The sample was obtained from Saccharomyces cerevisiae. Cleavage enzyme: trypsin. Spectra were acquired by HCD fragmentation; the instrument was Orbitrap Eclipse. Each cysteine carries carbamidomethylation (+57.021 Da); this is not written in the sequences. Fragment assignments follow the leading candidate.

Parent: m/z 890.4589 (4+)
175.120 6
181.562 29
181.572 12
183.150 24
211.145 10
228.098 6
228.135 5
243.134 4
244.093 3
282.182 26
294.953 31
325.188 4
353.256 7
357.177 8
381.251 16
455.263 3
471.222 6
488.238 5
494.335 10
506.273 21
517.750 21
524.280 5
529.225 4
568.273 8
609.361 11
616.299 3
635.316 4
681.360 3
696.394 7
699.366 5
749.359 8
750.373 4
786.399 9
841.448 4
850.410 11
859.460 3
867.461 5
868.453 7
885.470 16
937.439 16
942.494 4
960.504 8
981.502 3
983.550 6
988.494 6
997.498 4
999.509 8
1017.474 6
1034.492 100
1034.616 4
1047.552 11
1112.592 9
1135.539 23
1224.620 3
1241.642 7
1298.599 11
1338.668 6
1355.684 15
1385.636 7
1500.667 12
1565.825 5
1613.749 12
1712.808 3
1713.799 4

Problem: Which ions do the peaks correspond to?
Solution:
175.120: y1
183.150: internal PI-CO
211.145: internal PI
228.098: b3-H2O
228.135: internal NL
243.134: internal LE
244.093: internal EN
282.182: internal PIA
325.188: internal NPI
357.177: internal NLE
381.251: internal PIAV
471.222: internal NLEN
488.238: b5
494.335: internal PIAVL
506.273: y4
517.750: y9++
529.225: internal PSTNE
568.273: y10++
609.361: internal PIAVLD
616.299: b6
635.316: y5
749.359: y6
786.399: b7
850.410: y7
867.461: b8-H2O
885.470: b8
937.439: y8
981.502: b9-H2O
988.494: y18-H2O++
997.498: y18++
999.509: b9
1017.474: y9-NH3
1034.492: y9
1112.592: b10
1135.539: y10
1224.620: b11-NH3
1241.642: b11
1298.599: y11
1355.684: b12
1385.636: y12
1500.667: y13
1565.825: b14
1613.749: y14
1712.808: y15
1713.799: y15 13C

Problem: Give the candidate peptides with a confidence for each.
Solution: GSTLEQK(+42.01)VNLENPIPIAVLDSYTPSTNEPYAR [99%]